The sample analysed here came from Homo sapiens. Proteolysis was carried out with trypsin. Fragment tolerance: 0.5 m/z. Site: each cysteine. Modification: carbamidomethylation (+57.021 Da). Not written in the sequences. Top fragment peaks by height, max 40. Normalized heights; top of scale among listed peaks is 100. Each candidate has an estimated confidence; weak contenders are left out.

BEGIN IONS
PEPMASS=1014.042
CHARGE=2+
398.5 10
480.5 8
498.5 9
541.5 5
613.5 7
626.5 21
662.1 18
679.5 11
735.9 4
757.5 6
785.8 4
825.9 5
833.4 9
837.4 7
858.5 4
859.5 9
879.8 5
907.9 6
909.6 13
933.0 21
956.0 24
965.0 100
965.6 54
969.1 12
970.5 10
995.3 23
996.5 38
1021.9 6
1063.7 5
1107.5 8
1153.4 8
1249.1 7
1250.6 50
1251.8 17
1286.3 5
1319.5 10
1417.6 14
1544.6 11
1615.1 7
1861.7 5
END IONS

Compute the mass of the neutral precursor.
It is 2026.069 Da, since (m/z − 1.00728) × 2 gives that value.

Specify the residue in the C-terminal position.
R, that is, arginine.

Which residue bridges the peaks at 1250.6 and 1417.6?
The peaks are 167.0 apart, matching serine (S) with phosphorylation with residue mass 167.0.

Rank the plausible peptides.
#1 LVGLNLS[+79.9663]PPM[+15.9949]SPVQLPLR 0.95

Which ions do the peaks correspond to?
y_4 at 498.5; y_5 at 626.5; b_7-H3PO4 at 679.5; y_15++ at 879.8; y_16++ at 907.9; y_8 at 909.6; prec-H3PO4++ at 965.0; b_11-H3PO4 at 1107.5; y_10 at 1153.4; y_11 at 1250.6; y_12-H3PO4 at 1319.5; y_12 at 1417.6; b_15-H3PO4 at 1544.6

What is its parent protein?
Spindle and centriole-associated protein 1 (SPICE1, Q8N0Z3), residues 754 to 771.

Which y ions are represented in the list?
y4, y5, y8, y10, y11, y12, y15 and y16.